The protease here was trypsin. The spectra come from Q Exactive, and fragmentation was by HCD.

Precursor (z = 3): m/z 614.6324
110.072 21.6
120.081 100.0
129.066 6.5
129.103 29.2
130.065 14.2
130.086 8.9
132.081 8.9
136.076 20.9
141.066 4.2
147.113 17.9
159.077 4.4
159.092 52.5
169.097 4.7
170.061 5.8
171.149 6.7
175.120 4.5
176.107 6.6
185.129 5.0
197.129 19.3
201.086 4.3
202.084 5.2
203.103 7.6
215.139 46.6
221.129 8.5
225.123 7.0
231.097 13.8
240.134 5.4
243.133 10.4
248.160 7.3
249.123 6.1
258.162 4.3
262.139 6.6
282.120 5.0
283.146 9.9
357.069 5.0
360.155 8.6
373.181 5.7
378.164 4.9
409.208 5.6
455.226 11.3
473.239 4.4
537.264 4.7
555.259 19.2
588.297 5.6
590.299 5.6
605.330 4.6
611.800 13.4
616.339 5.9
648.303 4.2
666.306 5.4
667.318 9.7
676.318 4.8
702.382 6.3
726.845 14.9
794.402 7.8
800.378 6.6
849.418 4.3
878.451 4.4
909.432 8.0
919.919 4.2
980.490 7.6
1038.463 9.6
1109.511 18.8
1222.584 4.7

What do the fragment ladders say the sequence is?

The uncharged mass of the precursor at m/z 614.6324 (3+) is 1840.875 Da.

Reading from the C-terminal end, the y series starts at water plus a proton (19.018):
y1 147.113: +128.095 = K
y2 262.139: +115.026 = D
y3 409.208: +147.069 = F
y4 537.264: +128.056 = Q
y5 666.306: +129.042 = E
y6 794.402: +128.096 = K
y7 909.432: +115.030 = D
y8 1038.463: +129.031 = E
y9 1109.511: +71.048 = A
y10 1222.584: +113.073 = L/I
Intact peptide (MH+) less the final y ion: 619.30 = a stretch of undetermined residues

So far the sequence reads [619.30]LAEDKEQFDK, with masses in place of the unread parts. Mass does not tell L from I, so L stands for either.

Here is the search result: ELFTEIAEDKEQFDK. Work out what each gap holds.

ELFTE weighs 619.285, for the gap of 619.30.
Peptide mass: 1840.873 Da (calculated).

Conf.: confident, 99%
Matched peaks:
- 147.113: y1
- 262.139: y2
- 409.208: y3
- 537.264: y4
- 666.306: y5
- 794.402: y6
- 909.432: y7
- 1038.463: y8
- 1109.511: y9
- 555.259: y9²⁺
- 1222.584: y10
- 611.800: y10²⁺
- 676.318: y11²⁺
- 726.845: y12²⁺
- 800.378: y13²⁺
- 243.133: b2
- 129.103: y1-H2O
- 130.086: y1-NH3
- 648.303: y5-H2O
- 667.318: y11-H2O²⁺
- 225.123: b2-H2O
- 473.239: b4-H2O
- 215.139: a2
- 185.129: internal IA
- 201.086: internal AE
- 203.103: internal TE-CO
- 221.129: internal FT-CO
- 231.097: internal TE
- 249.123: internal FT
- 360.155: internal FTE-H2O
- 378.164: internal FTE
- 120.081: imm. F